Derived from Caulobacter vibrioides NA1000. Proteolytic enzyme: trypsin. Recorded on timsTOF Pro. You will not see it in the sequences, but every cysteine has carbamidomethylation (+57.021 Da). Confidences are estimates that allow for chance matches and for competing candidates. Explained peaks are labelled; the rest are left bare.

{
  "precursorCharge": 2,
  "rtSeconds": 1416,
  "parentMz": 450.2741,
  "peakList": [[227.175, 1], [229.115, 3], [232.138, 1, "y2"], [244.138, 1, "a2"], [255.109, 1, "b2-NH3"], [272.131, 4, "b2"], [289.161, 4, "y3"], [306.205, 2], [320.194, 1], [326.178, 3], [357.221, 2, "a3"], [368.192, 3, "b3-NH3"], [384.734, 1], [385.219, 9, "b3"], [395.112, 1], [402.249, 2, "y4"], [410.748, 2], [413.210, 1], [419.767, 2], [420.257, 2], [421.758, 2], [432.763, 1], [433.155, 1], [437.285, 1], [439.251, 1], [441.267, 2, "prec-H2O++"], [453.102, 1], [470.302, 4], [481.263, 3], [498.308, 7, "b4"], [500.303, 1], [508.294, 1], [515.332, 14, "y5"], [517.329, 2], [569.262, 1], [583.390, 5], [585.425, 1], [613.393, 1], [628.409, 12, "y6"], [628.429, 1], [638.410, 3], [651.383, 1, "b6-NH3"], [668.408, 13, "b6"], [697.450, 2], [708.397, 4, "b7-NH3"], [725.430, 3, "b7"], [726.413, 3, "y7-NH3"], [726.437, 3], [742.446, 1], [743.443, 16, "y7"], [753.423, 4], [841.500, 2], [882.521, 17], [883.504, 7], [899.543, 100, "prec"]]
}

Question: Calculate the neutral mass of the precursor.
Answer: 898.534 Da, the result of (m/z minus 1.00728) times 2.

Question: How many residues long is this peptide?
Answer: 8 residues in total.

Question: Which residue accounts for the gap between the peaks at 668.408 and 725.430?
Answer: Difference 57.022, in line with glycine (G) (residue mass 57.021).

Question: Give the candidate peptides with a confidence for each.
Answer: RDLILGGR (confidence 0.99)

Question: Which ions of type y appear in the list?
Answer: y2, y3, y4, y5, y6 and y7.

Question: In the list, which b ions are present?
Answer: b2, b3, b4, b6 and b7.